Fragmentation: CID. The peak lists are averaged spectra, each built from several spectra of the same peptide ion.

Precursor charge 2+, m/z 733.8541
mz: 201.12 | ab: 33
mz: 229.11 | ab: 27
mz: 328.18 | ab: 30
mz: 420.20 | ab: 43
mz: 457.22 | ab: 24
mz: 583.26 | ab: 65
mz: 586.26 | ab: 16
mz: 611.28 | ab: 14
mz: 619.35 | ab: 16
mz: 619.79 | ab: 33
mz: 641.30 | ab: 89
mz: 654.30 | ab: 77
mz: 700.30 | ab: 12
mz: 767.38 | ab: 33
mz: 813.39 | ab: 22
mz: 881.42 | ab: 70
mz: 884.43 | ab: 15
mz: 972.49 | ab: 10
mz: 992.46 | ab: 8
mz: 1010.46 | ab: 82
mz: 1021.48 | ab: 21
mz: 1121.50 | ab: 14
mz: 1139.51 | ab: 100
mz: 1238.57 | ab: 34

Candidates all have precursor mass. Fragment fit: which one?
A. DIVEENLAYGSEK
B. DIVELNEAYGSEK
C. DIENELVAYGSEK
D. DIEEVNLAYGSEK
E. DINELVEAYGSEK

DIVEENLAYGSEK, listed as A.

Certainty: firm
Fragment ions:
- 420.20: y4
- 583.26: y5
- 654.30: y6
- 767.38: y7
- 881.42: y8
- 1010.46: y9
- 1139.51: y10
- 1238.57: y11
- 619.79: y11^2+
- 229.11: b2
- 328.18: b3
- 457.22: b4
- 586.26: b5
- 700.30: b6
- 813.39: b7
- 884.43: b8
- 992.46: y9-18
- 1121.50: y10-18
- 611.28: y11-17^2+
- 201.12: a2